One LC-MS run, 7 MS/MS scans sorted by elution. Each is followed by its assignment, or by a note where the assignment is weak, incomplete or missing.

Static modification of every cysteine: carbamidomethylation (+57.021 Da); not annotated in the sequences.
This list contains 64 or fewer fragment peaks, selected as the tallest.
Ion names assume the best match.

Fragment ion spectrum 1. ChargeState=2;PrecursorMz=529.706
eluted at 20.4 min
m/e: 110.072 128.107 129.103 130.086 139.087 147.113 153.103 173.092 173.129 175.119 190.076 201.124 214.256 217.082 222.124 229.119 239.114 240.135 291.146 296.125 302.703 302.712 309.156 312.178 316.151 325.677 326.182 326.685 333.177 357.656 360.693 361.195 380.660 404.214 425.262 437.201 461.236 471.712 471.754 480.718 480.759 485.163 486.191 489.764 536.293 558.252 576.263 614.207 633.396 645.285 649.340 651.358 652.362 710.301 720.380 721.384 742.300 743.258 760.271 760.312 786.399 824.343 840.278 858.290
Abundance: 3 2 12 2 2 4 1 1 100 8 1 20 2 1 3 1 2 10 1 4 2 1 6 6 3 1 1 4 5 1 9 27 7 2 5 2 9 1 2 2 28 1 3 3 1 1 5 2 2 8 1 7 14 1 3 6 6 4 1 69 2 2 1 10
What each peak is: 173.129: a2, 175.119: y1, 201.124: b2, 217.082: internal SE, 380.660: y6-H3PO4++, 480.718: prec-H3PO4++, 614.207: y4, 760.312: y6-H3PO4, 840.278: y6-H2O, 858.290: y6
Ranked matches:
- ISEDET(+79.97)ER - about even, 55%
- ISDEET(+79.97)ER - less likely, 25%
- something unlisted - less likely, 20%
These differ by one swap of neighbours.

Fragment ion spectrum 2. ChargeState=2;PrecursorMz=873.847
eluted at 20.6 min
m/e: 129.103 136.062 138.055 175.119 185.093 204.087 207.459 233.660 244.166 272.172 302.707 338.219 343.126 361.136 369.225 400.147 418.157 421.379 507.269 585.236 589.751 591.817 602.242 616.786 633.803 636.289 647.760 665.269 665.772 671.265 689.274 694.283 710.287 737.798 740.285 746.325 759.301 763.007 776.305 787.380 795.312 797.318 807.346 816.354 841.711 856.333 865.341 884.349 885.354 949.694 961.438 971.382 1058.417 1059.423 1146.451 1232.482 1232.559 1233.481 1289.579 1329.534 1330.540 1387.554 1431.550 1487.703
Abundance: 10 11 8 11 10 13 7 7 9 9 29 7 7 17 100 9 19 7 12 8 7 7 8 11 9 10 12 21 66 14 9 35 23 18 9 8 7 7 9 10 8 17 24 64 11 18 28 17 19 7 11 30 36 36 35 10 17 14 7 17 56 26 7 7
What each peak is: 175.119: y1, 272.172: y2, 343.126: b4-H2O, 361.136: b4, 369.225: y3, 400.147: b5-H2O, 418.157: b5, 602.242: b7, 665.269: y13++, 671.265: b8-H2O, 689.274: b8, 710.287: y6, 776.305: b9, 797.318: y7, 884.349: y8, 971.382: y9, 1058.417: y10, 1059.423: y10 isotope, 1232.482: y12, 1233.481: y12 isotope, 1329.534: y13
Ranked matches:
- ASDSGPSSSSSSSSS(+79.97)PPR - highly likely, 85%
- ASDSGPSSSSSSSS(+79.97)SPPR - less likely, 5%
- ASDSGPSSSSSSS(+79.97)SSPPR - less likely, 5%
Localization is not certain.
Monoisotopic mass: 1745.6741 Da
Protein: Isoform 3 of Drebrin (DBN1, Q16643-3)
Protein positions: 328-345

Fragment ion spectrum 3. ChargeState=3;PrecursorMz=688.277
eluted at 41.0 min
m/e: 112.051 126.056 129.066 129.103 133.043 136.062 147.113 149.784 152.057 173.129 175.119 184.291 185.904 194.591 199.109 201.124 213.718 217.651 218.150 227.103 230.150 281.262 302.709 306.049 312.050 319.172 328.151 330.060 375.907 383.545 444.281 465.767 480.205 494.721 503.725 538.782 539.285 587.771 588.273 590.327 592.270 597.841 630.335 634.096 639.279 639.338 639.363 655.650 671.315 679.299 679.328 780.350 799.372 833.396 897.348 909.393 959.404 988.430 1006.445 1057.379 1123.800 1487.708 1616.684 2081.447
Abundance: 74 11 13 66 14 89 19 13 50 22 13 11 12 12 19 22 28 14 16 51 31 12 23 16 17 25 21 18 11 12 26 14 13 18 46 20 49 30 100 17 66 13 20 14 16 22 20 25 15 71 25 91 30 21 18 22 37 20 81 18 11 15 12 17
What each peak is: 133.043: immonium C(cam), 175.119: y1, 230.150: b2, 319.172: y3, 328.151: internal PET, 480.205: b8-H3PO4++, 494.721: y10-H2O++, 503.725: y10++, 592.270: y6, 671.315: b6-H3PO4, 679.299: y7, 780.350: y8, 799.372: b7-H3PO4, 897.348: b7, 909.393: y9, 959.404: b8-H3PO4, 988.430: y10-H2O, 1006.445: y10, 1057.379: b8
Ranked matches:
- TKS(+79.97)WGEQCPETSGTDSGR - highly likely, 95%
Monoisotopic mass: 2061.8099 Da
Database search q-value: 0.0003
Protein: Inositol-trisphosphate 3-kinase B (ITPKB, P27987)
Protein positions: 202-219

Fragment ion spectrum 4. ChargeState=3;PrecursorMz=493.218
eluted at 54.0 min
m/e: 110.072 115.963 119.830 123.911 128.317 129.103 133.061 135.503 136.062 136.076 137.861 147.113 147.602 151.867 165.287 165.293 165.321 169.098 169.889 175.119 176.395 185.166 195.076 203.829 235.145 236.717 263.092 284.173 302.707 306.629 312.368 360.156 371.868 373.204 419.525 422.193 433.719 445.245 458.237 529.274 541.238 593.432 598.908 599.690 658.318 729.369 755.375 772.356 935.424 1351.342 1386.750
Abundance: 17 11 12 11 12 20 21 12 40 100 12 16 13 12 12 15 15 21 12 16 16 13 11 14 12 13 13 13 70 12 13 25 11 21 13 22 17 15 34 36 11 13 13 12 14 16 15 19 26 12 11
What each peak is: 110.072: immonium H, 129.103: y1-H2O, 136.076: immonium Y, 147.113: y1, 284.173: y2, 445.245: b4-H3PO4, 458.237: y4, 529.274: y5, 541.238: y9-NH3++, 658.318: y6, 772.356: y7, 935.424: y8
Ranked matches:
- IS(+79.97)VYYNEASSHK - almost certain, 98%
Monoisotopic mass: 1476.6286 Da
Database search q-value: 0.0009
Protein: Tubulin beta-3 chain (TUBB3, Q13509)
Protein positions: 47-58

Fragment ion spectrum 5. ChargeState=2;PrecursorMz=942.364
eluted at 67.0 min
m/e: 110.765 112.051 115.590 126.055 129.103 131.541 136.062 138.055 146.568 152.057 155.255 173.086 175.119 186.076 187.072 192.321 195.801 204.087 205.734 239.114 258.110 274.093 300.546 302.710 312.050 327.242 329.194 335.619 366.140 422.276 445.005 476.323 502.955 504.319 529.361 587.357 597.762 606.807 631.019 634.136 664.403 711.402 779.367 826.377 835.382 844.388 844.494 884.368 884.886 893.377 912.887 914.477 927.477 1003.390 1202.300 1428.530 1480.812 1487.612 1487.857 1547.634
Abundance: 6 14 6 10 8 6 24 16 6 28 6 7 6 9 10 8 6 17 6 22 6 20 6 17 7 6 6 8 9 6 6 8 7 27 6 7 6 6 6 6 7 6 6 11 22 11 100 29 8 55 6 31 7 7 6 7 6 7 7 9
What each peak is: 175.119: y1, 239.114: b2, 779.367: y7, 893.377: prec-H3PO4++, 1003.390: y9, 1547.634: y15-H3PO4
Ranked matches:
- THS(+79.97)TSSSLGS(+79.97)GESPFSR - less likely, 15%
- THSTS(+79.97)SSLGS(+79.97)GESPFSR - less likely, 10%
- THSTSSS(+79.97)LGS(+79.97)GESPFSR - less likely, 10%
- THSTSS(+79.97)SLGS(+79.97)GESPFSR - less likely, 10%
- something unlisted - about even, 55%
Localization is not certain.

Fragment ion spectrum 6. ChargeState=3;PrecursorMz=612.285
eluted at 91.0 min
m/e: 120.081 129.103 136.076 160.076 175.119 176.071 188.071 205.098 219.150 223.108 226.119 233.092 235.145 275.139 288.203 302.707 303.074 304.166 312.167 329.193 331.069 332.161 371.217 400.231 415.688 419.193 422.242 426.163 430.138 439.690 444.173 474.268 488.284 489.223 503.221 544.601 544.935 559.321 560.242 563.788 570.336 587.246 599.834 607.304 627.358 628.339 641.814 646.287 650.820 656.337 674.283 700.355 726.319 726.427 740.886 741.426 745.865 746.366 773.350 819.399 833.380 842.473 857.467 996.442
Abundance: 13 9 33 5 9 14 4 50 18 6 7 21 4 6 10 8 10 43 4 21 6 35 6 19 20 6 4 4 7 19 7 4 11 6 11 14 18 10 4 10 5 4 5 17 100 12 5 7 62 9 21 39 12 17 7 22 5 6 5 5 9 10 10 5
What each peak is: 120.081: immonium F, 136.076: immonium Y, 175.119: y1, 219.150: a2, 288.203: y2, 371.217: y7-H3PO4++, 488.284: y4, 559.321: y5, 628.339: y6-H3PO4, 674.283: b12++, 726.319: y6, 741.426: y7-H3PO4, 745.865: y14-H3PO4++, 746.366: y14-H3PO4++ isotope, 819.399: y15-H3PO4++, 833.380: b8, 996.442: b9
Ranked matches:
- VFDKDGNGYIS(+79.97)AAELR - almost certain, 99%
Monoisotopic mass: 1833.8298 Da
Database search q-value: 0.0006
Protein: Calmodulin-1 (CALM1, P0DP23)
Protein positions: 92-107

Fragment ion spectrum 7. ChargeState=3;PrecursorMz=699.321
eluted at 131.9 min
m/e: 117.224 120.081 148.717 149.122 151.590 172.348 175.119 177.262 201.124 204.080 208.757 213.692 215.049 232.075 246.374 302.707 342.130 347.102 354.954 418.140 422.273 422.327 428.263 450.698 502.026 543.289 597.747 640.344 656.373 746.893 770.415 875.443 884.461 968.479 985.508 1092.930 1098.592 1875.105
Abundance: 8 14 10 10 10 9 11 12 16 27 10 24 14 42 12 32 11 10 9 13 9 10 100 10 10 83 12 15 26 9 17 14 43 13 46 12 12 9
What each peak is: 175.119: y1, 204.080: a2, 232.075: b2, 347.102: internal CAD, 418.140: b4, 428.263: y4, 543.289: y5, 656.373: y6, 770.415: y7, 884.461: y8, 968.479: y9-NH3, 985.508: y9, 1098.592: y10
Ranked matches:
- ACADATLS(+79.97)QITNNIDPVGR - about even, 55%
- ACADAT(+79.97)LSQITNNIDPVGR - about even, 45%
Localization is not certain.
Protein: Guanine nucleotide-binding protein G(I)/G(S)/G(T) subunit beta-1 (GNB1, P62873)
Protein positions: 24-42

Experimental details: Sampled organism(s): Homo sapiens. Sample details: material: brain tissue, hippocampal formation; clinical group: Alzheimer's disease (Braak stage III-IV); extract: Fe(III)-IMAC phosphopeptide enrichment. Digestion enzyme: trypsin. The spectra come from Q Exactive HF, and fragmentation was by HCD.